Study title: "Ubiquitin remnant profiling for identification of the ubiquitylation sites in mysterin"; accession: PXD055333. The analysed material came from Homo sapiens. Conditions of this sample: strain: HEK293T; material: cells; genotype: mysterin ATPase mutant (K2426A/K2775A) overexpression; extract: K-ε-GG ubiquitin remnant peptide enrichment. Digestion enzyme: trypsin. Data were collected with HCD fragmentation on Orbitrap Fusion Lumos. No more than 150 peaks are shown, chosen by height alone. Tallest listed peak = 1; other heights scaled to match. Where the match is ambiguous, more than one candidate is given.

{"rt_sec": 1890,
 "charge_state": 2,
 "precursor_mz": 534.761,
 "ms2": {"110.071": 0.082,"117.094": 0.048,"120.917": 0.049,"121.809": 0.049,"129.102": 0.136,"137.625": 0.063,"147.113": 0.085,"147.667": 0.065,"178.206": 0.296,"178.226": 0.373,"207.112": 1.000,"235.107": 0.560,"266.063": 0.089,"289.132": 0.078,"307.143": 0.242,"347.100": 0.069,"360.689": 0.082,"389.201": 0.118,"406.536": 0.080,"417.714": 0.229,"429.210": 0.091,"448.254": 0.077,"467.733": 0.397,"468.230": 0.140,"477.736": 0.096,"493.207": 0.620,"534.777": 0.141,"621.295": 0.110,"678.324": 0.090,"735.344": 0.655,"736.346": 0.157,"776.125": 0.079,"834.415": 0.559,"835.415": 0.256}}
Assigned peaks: 147.113: y1+, 307.143: y2+, 493.207: y4+, 735.344: y5+, 834.415: y6+, 417.714: y6++, 235.107: b2+, 129.102: y1-H2O+, 289.132: y2-H2O+, 207.112: a2+, 347.100: int(GEC[Carbamidomethyl]), 429.210: int(K[GG]GE), 736.346: y5+ 13C, 835.415: y6+ 13C
Putative peptide: SFVK[GG]GEC[Carbamidomethyl]K (confidence 99%)
Modified residues: a diglycine remnant of ubiquitin on K4 and carbamidomethylation on C7
Chemical formula: C45H73N13O15S
Calculated mass: 1067.5070 Da
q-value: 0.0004
Taxon: Homo sapiens
Neutral mass: 1067.507 Da
Residues the ladder does not order: S1-F2, G5-E6